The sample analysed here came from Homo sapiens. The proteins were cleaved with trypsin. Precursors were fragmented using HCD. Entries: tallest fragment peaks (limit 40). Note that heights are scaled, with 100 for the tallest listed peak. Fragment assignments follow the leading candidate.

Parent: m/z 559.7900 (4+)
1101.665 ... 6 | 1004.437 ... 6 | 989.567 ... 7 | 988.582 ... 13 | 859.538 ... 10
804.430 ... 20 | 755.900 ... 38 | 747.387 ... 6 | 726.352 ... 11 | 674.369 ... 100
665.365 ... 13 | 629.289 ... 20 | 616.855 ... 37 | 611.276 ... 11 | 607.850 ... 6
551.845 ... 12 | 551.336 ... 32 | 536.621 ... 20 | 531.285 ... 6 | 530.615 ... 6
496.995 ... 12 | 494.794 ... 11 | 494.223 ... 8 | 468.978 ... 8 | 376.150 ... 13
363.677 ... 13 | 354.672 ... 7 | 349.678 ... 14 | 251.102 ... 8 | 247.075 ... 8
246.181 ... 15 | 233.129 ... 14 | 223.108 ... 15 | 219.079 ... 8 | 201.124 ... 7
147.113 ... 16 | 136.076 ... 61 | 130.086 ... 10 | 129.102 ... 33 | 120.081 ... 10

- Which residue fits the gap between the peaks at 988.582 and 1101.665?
  The distance between the peaks is 113.083, which fits the residue mass of leucine or isoleucine (L/I), 113.084.

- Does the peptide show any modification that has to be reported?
  None to report.

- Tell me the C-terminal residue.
  K = lysine.

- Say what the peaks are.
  [(129.102, "y1-18"), (130.086, "y1-17"), (136.076, "Imm-Y"), (147.113, "y1"), (201.124, "SI internal"), (219.079, "DM-28 internal"), (223.108, "SY-28 internal"), (246.181, "y2"), (247.075, "DM internal"), (251.102, "SY internal"), (354.672, "b6-18^2"), (363.677, "b6^2"), (376.150, "PYD internal"), (494.794, "y8^2"), (536.621, "y13^3"), (551.336, "y9^2"), (607.850, "y10-18^2"), (616.855, "y10^2"), (629.289, "b5"), (665.365, "y11-18^2"), (674.369, "y11^2"), (726.352, "b6"), (747.387, "y12-17^2"), (755.900, "y12^2"), (804.430, "y13^2"), (859.538, "y7"), (988.582, "y8"), (1004.437, "b8"), (1101.665, "y9")]

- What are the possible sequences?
  1) YKSYSPYDMLESIRKEVK, probability 99%

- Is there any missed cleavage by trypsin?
  3 (after K2, R14 and K15).

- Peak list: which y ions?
  y1, y2, y7, y8, y9, y10, y11, y12 and y13.